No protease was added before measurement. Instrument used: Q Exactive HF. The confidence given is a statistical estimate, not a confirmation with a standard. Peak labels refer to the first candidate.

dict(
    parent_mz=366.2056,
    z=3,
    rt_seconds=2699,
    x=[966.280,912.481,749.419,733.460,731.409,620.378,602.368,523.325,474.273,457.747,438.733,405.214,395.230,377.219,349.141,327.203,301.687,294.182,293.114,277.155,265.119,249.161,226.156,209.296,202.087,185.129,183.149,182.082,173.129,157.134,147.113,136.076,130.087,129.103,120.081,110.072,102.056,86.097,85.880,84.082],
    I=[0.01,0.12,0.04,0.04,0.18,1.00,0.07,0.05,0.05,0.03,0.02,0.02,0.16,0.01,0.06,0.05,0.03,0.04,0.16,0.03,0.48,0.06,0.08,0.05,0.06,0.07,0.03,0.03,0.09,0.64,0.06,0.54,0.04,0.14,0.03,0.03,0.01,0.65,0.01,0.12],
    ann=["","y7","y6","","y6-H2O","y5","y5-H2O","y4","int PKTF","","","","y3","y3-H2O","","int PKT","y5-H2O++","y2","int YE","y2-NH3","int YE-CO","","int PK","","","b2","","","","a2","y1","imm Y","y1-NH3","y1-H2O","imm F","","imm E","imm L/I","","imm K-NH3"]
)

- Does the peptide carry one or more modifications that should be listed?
  None.

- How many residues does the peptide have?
  9 residues in total.

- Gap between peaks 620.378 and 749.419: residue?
  Delta = 129.041; match: glutamate (E) (residue mass 129.043).

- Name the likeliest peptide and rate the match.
  1) AIYEPKTFK - 99%

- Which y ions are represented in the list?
  y1, y2, y3, y4, y5, y6 and y7.

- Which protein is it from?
  Large ribosomal subunit protein bL20m (MRPL20, Q9BYC9), residues 106 to 114.